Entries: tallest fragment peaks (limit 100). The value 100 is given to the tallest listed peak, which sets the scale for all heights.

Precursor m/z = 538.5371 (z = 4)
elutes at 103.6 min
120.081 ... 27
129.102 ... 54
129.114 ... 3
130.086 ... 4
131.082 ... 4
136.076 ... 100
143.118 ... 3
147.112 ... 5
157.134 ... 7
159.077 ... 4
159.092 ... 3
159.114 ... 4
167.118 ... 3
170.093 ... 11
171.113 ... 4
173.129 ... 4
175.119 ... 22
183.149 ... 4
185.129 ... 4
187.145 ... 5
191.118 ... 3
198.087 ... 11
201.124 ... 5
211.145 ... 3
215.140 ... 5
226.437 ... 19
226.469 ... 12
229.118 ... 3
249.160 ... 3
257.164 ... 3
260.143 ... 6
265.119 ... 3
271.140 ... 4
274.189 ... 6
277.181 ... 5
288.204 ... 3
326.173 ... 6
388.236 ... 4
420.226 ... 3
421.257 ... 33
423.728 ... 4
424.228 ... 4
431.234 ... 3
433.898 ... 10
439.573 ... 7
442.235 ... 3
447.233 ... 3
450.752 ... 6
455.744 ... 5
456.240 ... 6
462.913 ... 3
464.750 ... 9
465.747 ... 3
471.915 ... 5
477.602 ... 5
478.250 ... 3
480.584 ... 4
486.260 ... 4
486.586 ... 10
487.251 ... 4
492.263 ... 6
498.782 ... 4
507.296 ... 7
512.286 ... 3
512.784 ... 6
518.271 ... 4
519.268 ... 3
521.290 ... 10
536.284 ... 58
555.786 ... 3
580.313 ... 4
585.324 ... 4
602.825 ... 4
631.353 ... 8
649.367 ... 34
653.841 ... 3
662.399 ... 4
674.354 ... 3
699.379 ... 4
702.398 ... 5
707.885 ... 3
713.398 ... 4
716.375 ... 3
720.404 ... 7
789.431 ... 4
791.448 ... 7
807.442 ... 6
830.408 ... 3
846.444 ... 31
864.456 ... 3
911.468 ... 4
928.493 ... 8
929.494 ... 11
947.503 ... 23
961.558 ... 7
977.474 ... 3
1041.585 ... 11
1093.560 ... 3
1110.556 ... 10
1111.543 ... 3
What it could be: no confident match
Measured neutral mass: 2150.119 Da

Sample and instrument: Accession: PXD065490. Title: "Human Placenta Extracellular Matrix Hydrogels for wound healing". Source species: Homo sapiens. The sample: material: decellularized placental extracellular matrix. The proteins were cleaved with trypsin. Recorded on Orbitrap Exploris 480.